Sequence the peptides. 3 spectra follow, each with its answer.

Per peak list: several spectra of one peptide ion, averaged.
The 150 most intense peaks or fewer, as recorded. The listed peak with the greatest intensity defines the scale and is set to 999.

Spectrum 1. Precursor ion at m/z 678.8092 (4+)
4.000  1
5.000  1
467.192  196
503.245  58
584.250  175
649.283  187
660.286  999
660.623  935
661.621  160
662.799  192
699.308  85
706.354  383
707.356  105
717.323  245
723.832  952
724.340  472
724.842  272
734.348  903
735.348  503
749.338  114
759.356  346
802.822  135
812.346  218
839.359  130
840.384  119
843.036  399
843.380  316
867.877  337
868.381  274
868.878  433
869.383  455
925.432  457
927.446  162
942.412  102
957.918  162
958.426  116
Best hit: ANSGHPGLPM(ox)GC(cam)APMGHVLYDEVMR
Certainty: 0.90
Ion assignments:
467.192: b5
649.283: y5
660.286: y17^3+
660.623: y17^3+ isotope
662.799: precursor-CH4SO^4+
706.354: a8
707.356: a8 isotope
717.323: b8-NH3
723.832: y12^2+
724.340: y12^2+ isotope
724.842: y12^2+ 2nd isotope
734.348: b8
735.348: b8 isotope
749.338: y20^3+
759.356: y13^2+
812.346: y6
839.359: y14^2+
843.036: y23^3+
843.380: y23^3+ isotope
867.877: y15^2+
868.381: y15^2+ isotope
868.878: y15^2+ 2nd isotope
869.383: y15^2+ 3rd isotope
925.432: y7
942.412: b19-NH3^2+

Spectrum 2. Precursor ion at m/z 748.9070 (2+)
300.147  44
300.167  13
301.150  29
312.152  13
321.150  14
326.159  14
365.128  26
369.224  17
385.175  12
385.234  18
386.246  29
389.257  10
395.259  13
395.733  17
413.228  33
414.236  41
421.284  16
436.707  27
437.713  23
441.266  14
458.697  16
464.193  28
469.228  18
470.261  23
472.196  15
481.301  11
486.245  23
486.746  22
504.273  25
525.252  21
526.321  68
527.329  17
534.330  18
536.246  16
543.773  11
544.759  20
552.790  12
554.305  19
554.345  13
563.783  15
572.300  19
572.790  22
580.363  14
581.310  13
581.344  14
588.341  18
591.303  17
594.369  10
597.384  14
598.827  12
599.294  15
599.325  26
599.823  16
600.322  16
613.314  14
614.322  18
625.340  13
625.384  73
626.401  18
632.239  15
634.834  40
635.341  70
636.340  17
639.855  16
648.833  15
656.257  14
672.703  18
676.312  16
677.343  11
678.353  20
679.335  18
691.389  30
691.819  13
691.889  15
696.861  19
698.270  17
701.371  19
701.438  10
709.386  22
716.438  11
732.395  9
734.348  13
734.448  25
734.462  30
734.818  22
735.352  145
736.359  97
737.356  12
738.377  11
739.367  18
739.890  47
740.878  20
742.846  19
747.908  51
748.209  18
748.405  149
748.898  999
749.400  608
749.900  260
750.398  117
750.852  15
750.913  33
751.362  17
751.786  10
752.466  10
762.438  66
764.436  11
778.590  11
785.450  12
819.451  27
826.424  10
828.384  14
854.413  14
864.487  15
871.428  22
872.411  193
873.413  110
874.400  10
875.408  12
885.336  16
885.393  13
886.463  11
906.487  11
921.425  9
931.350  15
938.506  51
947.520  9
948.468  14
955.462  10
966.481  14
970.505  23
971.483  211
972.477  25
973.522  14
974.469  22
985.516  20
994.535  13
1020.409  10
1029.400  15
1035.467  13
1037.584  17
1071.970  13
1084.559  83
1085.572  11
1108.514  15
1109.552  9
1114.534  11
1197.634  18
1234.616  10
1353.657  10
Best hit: DLALLVHGSSN(deam)ITR
Certainty: 0.99
Ion assignments:
300.147: b3
385.234: a4
389.257: y3
413.228: b4
436.707: y8^2+
486.245: y9^2+
486.746: y9^2+ isotope
504.273: y4
526.321: b5
527.329: b5 isotope
591.303: y5
597.384: a6
599.325: y11^2+
599.823: y11^2+ isotope
600.322: y11^2+ 2nd isotope
625.384: b6
634.834: y12^2+
678.353: y6
691.389: y13^2+
691.889: y13^2+ isotope
734.448: a7
735.352: y7
736.359: y7 isotope
737.356: y7 2nd isotope
739.890: precursor-H2O^2+
748.898: precursor^2+
749.400: precursor^2+ isotope
749.900: precursor^2+ 2nd isotope
750.398: precursor^2+ 3rd isotope
762.438: b7
819.451: b8
854.413: y8-H2O
872.411: y8
873.413: y8 isotope
906.487: b9
971.483: y9
972.477: y9 isotope
1084.559: y10
1085.572: y10 isotope
1108.514: b11
1197.634: y11

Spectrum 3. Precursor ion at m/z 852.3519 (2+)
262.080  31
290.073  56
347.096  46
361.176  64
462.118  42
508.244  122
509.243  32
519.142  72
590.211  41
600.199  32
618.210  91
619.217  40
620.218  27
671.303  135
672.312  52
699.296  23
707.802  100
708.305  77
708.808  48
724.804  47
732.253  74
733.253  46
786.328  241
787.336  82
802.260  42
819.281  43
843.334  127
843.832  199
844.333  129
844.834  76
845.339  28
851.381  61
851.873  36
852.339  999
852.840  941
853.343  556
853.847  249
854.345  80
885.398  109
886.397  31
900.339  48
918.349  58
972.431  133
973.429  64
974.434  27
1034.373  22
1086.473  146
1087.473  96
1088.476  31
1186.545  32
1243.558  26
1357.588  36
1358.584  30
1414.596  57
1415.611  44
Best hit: C(cam)EGN(deam)GVNSVDYFEGR
Certainty: 0.99
Ion assignments:
262.080: a2
290.073: b2
347.096: b3
361.176: y3
462.118: b4
508.244: y4
509.243: y4 isotope
519.142: b5
590.211: a6
600.199: b6-H2O
618.210: b6
619.217: b6 isotope
620.218: b6 2nd isotope
671.303: y5
672.312: y5 isotope
699.296: y13-NH3^2+
707.802: y13^2+
708.305: y13^2+ isotope
708.808: y13^2+ 2nd isotope
732.253: b7
733.253: b7 isotope
786.328: y6
787.336: y6 isotope
802.260: b8-NH3
819.281: b8
843.334: precursor-H2O^2+
843.832: precursor-NH3^2+
844.333: precursor-NH3^2+ isotope
844.834: precursor-NH3^2+ 2nd isotope
845.339: precursor-NH3^2+ 3rd isotope
852.339: precursor^2+
852.840: precursor^2+ isotope
853.343: precursor^2+ 2nd isotope
853.847: precursor^2+ 3rd isotope
885.398: y7
886.397: y7 isotope
900.339: b9-H2O
918.349: b9
972.431: y8
973.429: y8 isotope
974.434: y8 2nd isotope
1086.473: y9
1087.473: y9 isotope
1088.476: y9 2nd isotope
1357.588: y12
1358.584: y12 isotope
1414.596: y13
1415.611: y13 isotope

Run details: Derived from Zea mays. Fragmentation used: CID.